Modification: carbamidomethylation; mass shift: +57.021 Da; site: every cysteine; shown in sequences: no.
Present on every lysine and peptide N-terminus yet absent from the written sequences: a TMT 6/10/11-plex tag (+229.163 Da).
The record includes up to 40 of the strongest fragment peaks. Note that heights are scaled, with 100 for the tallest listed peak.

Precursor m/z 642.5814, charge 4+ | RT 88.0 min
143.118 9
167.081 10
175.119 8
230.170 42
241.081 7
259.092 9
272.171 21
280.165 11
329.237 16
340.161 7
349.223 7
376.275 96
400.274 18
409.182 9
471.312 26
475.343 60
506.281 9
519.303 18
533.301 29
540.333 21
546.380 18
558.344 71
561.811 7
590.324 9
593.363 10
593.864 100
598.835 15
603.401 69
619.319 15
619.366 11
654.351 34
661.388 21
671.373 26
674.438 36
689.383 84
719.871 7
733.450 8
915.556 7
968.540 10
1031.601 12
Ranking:
- VAASMPLS[Phospho]PGGQMEEVAGAVK 99%
Theoretical neutral mass: 2566.2942 Da
Mass error: +0.9 ppm
Share of listed intensity explained: 63%
Observed mass: 2566.296 Da
Identified fragments: 376.275 -> y1+, 475.343 -> y2+, 546.380 -> y3+, 603.401 -> y4+, 674.438 -> y5+, 329.237 -> b1+, 400.274 -> b2+, 471.312 -> b3+, 558.344 -> b4+, 689.383 -> b5+, 540.333 -> b4-H2O+, 671.373 -> b5-H2O+, 968.540 -> b8-H3PO4+, 661.388 -> a5+, 241.081 -> int. EE-H2O, 259.092 -> int. EE, 340.161 -> int. PGGQ, 230.170 -> whole tag

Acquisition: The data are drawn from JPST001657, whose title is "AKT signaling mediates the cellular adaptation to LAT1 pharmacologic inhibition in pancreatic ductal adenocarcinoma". organism=Homo sapiens. Cleavage enzyme: trypsin. Instrument of acquisition: Q Exactive.